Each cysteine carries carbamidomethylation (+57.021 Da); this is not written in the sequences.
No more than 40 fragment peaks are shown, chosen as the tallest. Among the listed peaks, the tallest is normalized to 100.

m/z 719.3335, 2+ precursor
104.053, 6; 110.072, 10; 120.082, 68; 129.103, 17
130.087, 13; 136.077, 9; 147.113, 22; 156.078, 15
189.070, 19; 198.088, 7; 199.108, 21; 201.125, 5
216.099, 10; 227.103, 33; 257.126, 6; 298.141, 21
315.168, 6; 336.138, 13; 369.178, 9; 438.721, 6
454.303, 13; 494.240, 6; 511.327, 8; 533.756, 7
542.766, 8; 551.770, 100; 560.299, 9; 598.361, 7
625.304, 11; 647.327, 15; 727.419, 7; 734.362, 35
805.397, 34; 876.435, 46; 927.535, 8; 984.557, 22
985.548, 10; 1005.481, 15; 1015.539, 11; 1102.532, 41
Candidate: MGFPEAASSFRTH - 0.99
PTMs: none
Formula: C63H92N18O19S
Precursor error: +1.2 ppm
Explained intensity: 75%
Backbone bonds with an ion: 10 of 12
Organism: Homo sapiens
Precursor neutral mass: 1436.652 Da
Fragment matches:
104.053, 6 "M immonium"; 110.072, 10 "H immonium"; 120.082, 68 "F immonium"; 129.103, 17 "?"
130.087, 13 "?"; 136.077, 9 "?"; 147.113, 22 "?"; 156.078, 15 "y1"
189.070, 19 "b2"; 198.088, 7 "?"; 199.108, 21 "internal PE-CO"; 201.125, 5 "?"
216.099, 10 "?"; 227.103, 33 "internal PE"; 257.126, 6 "y2"; 298.141, 21 "internal PEA"
315.168, 6 "?"; 336.138, 13 "b3"; 369.178, 9 "internal PEAA"; 438.721, 6 "y8²⁺"
454.303, 13 "?"; 494.240, 6 "y9-H2O²⁺"; 511.327, 8 "?"; 533.756, 7 "?"
542.766, 8 "y10-H2O²⁺"; 551.770, 100 "y10²⁺"; 560.299, 9 "y4"; 598.361, 7 "?"
625.304, 11 "y11²⁺"; 647.327, 15 "y5"; 727.419, 7 "?"; 734.362, 35 "y6"
805.397, 34 "y7"; 876.435, 46 "y8"; 927.535, 8 "?"; 984.557, 22 "?"
985.548, 10 "?"; 1005.481, 15 "y9"; 1015.539, 11 "?"; 1102.532, 41 "y10"

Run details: The analysed material came from Homo sapiens. Experimental condition: method: Q Exactive, LC-MS/MS. Peptides were fragmented with HCD.